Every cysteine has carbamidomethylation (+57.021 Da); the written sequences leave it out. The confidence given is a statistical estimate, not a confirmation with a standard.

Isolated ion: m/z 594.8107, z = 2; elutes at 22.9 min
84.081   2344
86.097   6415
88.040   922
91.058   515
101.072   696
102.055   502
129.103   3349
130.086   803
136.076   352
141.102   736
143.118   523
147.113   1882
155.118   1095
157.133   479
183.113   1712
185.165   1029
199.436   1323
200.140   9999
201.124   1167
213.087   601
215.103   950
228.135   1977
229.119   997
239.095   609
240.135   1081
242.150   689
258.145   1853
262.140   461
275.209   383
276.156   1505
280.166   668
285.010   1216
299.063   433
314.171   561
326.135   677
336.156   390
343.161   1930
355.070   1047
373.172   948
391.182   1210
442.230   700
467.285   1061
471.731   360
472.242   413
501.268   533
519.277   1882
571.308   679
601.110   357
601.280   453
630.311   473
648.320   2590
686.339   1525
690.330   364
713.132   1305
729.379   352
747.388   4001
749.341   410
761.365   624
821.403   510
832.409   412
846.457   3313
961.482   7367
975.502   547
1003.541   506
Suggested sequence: NIDVVEKDEK
P(correct): 0.99
Modified residues: none
Formula: C50H85N13O20
Theoretical neutral mass: 1187.6034 Da
Explained intensity: 71%
Backbone bonds with an ion: 8 of 9
Residues the ladder does not order: N1-I2
Ions assigned:
84.081   2344 = imm K-17
86.097   6415 = imm L/I
88.040   922 = imm D
91.058   515 = ?
101.072   696 = ?
102.055   502 = imm E
129.103   3349 = y(1)-18
130.086   803 = y(1)-17
136.076   352 = ?
141.102   736 = ?
143.118   523 = ?
147.113   1882 = y(1)
155.118   1095 = ?
157.133   479 = ?
183.113   1712 = ?
185.165   1029 = ?
199.436   1323 = ?
200.140   9999 = a(2)
201.124   1167 = internal-ID-28
213.087   601 = ?
215.103   950 = internal-DV
228.135   1977 = b(2)
229.119   997 = internal-ID
239.095   609 = ?
240.135   1081 = ?
242.150   689 = ?
258.145   1853 = y(2)-18
262.140   461 = ?
275.209   383 = ?
276.156   1505 = y(2)
280.166   668 = ?
285.010   1216 = ?
299.063   433 = ?
314.171   561 = internal-DVV
326.135   677 = b(3)-17
336.156   390 = ?
343.161   1930 = b(3)
355.070   1047 = ?
373.172   948 = y(3)-18
391.182   1210 = y(3)
442.230   700 = b(4)
467.285   1061 = ?
471.731   360 = ?
472.242   413 = y(8)-18^2+
501.268   533 = y(4)-18
519.277   1882 = y(4)
571.308   679 = ?
601.110   357 = ?
601.280   453 = ?
630.311   473 = y(5)-18
648.320   2590 = y(5)
686.339   1525 = ?
690.330   364 = ?
713.132   1305 = ?
729.379   352 = y(6)-18
747.388   4001 = y(6)
749.341   410 = ?
761.365   624 = ?
821.403   510 = ?
832.409   412 = ?
846.457   3313 = y(7)
961.482   7367 = y(8)
975.502   547 = ?
1003.541   506 = ?

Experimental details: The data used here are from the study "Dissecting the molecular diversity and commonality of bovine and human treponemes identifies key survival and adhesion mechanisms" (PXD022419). Experimental condition: organism: Treponema phagedenis; material: cell pellet. Protein digestion was performed with trypsin. The instrument in this experiment was Q Exactive.